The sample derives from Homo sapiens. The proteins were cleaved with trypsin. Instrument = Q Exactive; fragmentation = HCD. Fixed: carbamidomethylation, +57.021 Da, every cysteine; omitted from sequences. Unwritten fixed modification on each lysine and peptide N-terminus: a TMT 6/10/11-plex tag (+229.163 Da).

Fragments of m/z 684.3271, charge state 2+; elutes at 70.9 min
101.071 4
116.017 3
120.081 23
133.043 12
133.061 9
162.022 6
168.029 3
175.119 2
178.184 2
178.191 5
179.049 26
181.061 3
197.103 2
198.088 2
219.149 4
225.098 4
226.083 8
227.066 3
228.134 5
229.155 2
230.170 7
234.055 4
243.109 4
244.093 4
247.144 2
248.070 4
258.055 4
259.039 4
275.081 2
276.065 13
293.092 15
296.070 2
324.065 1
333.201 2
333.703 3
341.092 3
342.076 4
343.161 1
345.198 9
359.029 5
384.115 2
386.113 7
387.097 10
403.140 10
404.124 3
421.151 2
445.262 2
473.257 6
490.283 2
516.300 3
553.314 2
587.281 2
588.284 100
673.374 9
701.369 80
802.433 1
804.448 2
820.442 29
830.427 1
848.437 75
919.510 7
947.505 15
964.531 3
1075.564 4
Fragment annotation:
ion	m/z
y1	179.049
y2	293.092
y3	421.151
b1	345.198
b2	473.257
b3	588.284
b4	701.369
b5	848.437
b6	947.505
b7	1075.564
y2-H2O	275.081
y2-NH3	276.065
y3-H2O	403.140
y3-NH3	404.124
b5-H2O	830.427
a2	445.262
a4	673.374
a5	820.442
a6	919.510
int(FV-CO)	219.149
int(VQ)	228.134
int(QN)	243.109
int(QD)	244.093
int(FV)	247.144
immonium Q	101.071
immonium F	120.081
immonium C(cam)	133.043
intact tag	230.170
Best candidate: DQDLFVQNC
Estimated confidence: near certain
Mods: only the fixed ones
Calculated mass: 1366.6390 Da
Error: +0.5 ppm
Matched intensity: 79%
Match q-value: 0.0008
Organism: Homo sapiens
Termini: one end was not made by the enzyme